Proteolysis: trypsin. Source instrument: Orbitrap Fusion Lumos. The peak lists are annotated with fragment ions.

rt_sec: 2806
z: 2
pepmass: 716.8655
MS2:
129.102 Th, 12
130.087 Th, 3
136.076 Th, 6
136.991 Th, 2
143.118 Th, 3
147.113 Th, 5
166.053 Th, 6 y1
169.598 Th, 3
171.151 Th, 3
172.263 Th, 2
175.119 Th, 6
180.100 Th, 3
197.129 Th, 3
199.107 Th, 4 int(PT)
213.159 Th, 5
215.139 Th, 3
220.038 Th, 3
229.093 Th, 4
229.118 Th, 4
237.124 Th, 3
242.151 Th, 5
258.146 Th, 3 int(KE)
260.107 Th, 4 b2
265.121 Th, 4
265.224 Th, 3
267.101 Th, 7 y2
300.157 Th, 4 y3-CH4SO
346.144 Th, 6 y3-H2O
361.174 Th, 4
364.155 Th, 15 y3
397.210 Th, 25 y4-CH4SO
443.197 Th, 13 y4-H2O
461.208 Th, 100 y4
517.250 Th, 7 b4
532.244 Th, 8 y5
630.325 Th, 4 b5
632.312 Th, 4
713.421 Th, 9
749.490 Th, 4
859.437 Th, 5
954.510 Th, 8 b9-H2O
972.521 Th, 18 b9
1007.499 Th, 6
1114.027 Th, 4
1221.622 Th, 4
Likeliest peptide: MQKEISALAPPTM[+15.9949] (very high)
Modifications: oxidation on M13; Formula: C61H105N15O20S2; Bonds covered: 8 of 12; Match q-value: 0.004; Observed mass: 1431.716 Da; Peptide ends: one end was not made by the enzyme